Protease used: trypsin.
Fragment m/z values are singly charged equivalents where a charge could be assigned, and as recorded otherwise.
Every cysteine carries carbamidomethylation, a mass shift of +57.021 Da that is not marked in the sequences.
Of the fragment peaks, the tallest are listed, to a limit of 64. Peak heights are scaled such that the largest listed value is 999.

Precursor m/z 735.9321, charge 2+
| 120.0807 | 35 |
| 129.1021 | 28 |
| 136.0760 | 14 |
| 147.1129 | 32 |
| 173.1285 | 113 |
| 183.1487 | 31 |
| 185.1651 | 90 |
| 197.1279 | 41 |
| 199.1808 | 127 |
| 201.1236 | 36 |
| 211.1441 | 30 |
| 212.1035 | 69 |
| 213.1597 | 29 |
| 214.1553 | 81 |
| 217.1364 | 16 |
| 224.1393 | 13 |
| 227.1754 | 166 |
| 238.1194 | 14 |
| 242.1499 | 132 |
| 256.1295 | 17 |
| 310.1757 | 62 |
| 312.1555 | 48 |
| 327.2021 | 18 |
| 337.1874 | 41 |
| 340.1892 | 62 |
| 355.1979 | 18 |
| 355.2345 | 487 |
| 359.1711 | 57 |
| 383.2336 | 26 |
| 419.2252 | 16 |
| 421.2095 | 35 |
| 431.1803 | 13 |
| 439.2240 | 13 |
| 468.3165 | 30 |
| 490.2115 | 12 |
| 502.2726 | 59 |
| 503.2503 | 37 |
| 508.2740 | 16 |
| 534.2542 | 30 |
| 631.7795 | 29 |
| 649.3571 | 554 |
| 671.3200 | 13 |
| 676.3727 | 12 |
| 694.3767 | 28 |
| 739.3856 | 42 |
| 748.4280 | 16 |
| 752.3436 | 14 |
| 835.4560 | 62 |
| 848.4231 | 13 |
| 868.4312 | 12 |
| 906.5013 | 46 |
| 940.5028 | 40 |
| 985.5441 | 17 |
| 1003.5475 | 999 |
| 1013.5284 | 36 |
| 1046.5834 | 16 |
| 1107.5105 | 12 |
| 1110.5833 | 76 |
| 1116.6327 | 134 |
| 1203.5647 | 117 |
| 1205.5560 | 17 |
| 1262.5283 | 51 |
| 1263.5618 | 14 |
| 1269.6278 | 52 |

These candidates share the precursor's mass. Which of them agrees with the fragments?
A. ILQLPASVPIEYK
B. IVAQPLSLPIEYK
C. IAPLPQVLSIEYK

A. b and y ions matched to peaks: 13 for A, 5 for B and 3 for C.

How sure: confident, 99%
Ion assignments: 1003.55 y9 | 649.36 y5 | 355.23 b3 | 227.18 b2 | 1116.63 y10 | 242.15 internal LQ | 199.18 a2 | 214.16 internal LQ-CO | 340.19 internal PIE | 310.18 y2 | 835.46 y7 | 502.27 y9++ | 906.50 y8 | 197.13 internal VP | 503.25 internal PIEY | 421.21 y3-H2O | 147.11 y1 | 183.15 internal LP-CO | 468.32 b4 | 211.14 internal LP | 129.10 y1-H2O | 355.20 internal PASV | 985.54 y9-H2O | 256.13 internal PAS | 748.43 y6 | 136.08 imm Y | 238.12 internal PAS-H2O | 439.22 y3